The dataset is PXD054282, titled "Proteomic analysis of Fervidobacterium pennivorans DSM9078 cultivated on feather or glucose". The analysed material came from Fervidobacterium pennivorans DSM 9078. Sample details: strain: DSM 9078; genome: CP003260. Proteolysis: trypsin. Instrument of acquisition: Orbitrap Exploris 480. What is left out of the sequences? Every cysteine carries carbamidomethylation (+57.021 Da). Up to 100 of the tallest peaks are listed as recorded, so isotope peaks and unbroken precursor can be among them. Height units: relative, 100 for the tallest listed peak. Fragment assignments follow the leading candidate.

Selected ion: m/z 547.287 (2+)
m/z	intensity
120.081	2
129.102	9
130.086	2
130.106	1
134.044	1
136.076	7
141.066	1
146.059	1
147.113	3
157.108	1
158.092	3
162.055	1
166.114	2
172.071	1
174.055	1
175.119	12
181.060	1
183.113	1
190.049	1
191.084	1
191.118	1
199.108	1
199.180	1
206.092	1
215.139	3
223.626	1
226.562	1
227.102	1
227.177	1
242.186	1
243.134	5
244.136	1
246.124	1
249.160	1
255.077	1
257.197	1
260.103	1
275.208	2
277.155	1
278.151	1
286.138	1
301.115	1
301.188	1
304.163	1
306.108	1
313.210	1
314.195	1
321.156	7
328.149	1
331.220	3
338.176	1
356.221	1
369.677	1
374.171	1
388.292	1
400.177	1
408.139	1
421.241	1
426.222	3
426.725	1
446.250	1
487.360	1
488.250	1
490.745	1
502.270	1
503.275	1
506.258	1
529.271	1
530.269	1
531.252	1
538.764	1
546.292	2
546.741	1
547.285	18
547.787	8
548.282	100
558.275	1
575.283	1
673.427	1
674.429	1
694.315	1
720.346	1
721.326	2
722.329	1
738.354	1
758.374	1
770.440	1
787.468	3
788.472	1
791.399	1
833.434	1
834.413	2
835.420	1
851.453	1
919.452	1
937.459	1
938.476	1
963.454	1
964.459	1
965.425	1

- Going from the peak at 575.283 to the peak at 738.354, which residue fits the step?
  The separation is 163.071, consistent with tyrosine (Y) at residue mass 163.063.

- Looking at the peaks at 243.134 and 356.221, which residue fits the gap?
  The residue mass of leucine or isoleucine (L/I) is 113.084, which matches the gap of 113.087.

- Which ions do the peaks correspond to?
  175.119 y(1)
331.220 y(2)
446.250 y(3)
575.283 y(4)
738.354 y(5)
369.677 y(5)^2+
426.222 y(6)^2+
490.745 y(7)^2+
243.134 b(2)
356.221 b(3)
919.452 b(7)
157.108 y(1)-18
158.092 y(1)-17
313.210 y(2)-18
314.195 y(2)-17
720.346 y(5)-18
721.326 y(5)-17
833.434 y(6)-18
834.413 y(6)-17
963.454 y(7)-17
215.139 a(2)
547.285 p^2+
249.160 int IY-28
277.155 int IY
408.139 int YED
136.076 Imm-Y
244.136 b(2) M+1
426.725 y(6)^2+ M+1
547.787 p^2+ M+1
722.329 y(5)-17 M+1
835.420 y(6)-17 M+1
964.459 y(7)-17 M+1

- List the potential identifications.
  LEIYEDRR
P(correct): 99%
Runners-up: nothing close

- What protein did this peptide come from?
  Response regulator with CheY-like receiver domain and winged-helix DNA-binding domain (Ferpe_0988, H9UC55), residues 136 to 143.

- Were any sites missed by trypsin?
  Number missed: 1, directly after R7.

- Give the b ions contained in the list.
  b2, b3 and b7.